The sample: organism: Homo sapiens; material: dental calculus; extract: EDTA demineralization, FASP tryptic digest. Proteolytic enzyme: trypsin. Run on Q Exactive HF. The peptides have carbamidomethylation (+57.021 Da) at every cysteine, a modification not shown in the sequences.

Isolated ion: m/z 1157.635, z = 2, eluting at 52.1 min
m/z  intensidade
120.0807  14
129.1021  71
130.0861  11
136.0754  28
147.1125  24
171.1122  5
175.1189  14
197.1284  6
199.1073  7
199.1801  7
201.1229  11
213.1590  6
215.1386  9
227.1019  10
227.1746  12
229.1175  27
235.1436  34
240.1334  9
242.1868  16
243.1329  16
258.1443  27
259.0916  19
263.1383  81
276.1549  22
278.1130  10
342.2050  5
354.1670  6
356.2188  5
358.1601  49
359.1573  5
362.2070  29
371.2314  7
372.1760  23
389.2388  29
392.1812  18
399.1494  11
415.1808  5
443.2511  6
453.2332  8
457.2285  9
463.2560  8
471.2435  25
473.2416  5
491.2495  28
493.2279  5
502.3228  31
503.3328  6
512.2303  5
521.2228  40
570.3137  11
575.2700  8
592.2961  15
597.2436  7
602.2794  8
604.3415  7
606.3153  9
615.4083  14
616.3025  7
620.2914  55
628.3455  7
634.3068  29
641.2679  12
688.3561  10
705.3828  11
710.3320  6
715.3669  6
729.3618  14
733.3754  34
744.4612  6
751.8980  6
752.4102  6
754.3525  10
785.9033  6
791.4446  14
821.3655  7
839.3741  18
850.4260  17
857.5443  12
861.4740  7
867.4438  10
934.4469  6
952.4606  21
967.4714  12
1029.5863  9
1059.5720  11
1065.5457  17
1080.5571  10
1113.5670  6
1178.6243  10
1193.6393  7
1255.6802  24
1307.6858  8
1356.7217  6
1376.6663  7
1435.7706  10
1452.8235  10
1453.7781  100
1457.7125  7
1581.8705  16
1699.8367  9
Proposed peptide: VYVEELKPTPEGN(+0.98)LEILLQ(+0.98)K 95%
Modified residues: deamidation on N13 and deamidation on Q19
Formula: C106H172N22O35
Intensity explained: 74%
Cleavages seen: 16 of 19
Peak identities:
147.1125 y1
276.1549 y2
389.2388 y3
502.3228 y4
615.4083 y5
1029.5863 y9
1255.6802 y11
628.3455 y11^2+
1356.7217 y12
1453.7781 y13
1581.8705 y14
791.4446 y14^2+
263.1383 b2
362.2070 b3
491.2495 b4
620.2914 b5
733.3754 b6
861.4740 b7
1059.5720 b9
1457.7125 b13
729.3618 b13^2+
785.9033 b14^2+
1699.8367 b15
850.4260 b15^2+
129.1021 y1-18
130.0861 y1-17
258.1443 y2-18
371.2314 y3-18
1435.7706 y13-18
473.2416 b4-18
602.2794 b5-18
715.3669 b6-18
235.1436 a2
463.2560 a4
592.2961 a5
705.3828 a6
171.1122 PT-28 internal
199.1073 PT internal
199.1801 IL-28 internal
201.1229 VE-28 internal
215.1386 EL-28 internal
227.1019 PE internal
227.1746 IL internal
229.1175 VE internal
242.1868 LK internal
243.1329 EL internal
259.0916 EE internal
354.1670 EEL-18 internal
356.2188 LEI internal
358.1601 VEE internal
372.1760 EEL internal
392.1812 YVE internal
399.1494 PEGN(+0.98) internal
415.1808 EGN(+0.98)L internal
471.2435 VEEL internal
521.2228 YVEE internal
136.0754 Y immonium